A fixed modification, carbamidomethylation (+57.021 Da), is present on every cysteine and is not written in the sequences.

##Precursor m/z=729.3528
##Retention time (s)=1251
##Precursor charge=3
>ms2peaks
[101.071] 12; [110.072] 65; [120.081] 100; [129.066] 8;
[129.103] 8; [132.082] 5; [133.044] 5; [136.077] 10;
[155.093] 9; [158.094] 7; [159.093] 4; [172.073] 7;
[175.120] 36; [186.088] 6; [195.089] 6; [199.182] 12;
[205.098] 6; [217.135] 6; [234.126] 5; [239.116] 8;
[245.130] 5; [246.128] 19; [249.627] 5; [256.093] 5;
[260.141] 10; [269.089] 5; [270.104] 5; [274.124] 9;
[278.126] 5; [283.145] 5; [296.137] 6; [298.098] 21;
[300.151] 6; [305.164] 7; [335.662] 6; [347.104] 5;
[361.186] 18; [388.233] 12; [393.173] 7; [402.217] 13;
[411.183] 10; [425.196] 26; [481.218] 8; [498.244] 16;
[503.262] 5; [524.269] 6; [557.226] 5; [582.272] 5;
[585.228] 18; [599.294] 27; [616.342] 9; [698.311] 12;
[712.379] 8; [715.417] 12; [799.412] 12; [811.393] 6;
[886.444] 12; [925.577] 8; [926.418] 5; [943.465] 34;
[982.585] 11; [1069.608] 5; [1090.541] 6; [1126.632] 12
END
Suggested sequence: TWHCIIGNNFGSSITHGER, 0.99
Modifications: only the fixed ones
Formula: C94H140N30O29S
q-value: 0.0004
Source protein: Dynein light chain (CSKR_102064, A0A8T1MYU2)
Measured neutral mass: 2185.037 Da
Order not shown by the fragments: T1-H3, G7-N9, G17-E18
Peak assignments: Imm-F at 120.081; Imm-H at 110.072; y1 at 175.120; y9 at 943.465; y5 at 599.294; b3 at 425.196; int(HC) at 298.098; int(CI-CO) at 246.128; y3 at 361.186; b4 at 585.228; y4 at 498.244; y8 at 886.444; y7 at 799.412; b5 at 698.311; int(HCI) at 411.183; a2 at 260.141; int(CI) at 274.124; y6 at 712.379; int(TH) at 239.116; y4-NH3 at 481.218; y1-NH3 at 158.094; int(GN) at 172.073; int(FG) at 205.098; int(HG) at 195.089; int(HCII) at 524.269; y10 at 1090.541; y5++ at 300.151; int(THG) at 296.137; b6 at 811.393; int(HC-CO) at 270.104; y4++ at 249.627; int(THG-H2O) at 278.126; y5-NH3 at 582.272; Imm-C(cam) at 133.044; Imm-W at 159.093

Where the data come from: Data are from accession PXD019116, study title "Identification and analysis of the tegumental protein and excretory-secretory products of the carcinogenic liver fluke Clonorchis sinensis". The study's record names Rattus norvegicus and Clonorchis sinensis. Proteome characterisation of adult Clonorchis sinensis liver flukes, a carcinogenic parasite, to find excretory-secretory products, tegument proteins and outer surface proteins. Three fractions were each analysed once: 6-h culture supernatant, sequentially extracted tegument, and surface-biotinylated proteins purified by streptavidin. Recorded for this sample: time: adult stage. Proteins were digested with trypsin. Tandem mass spectra were obtained on LTQ Orbitrap Elite.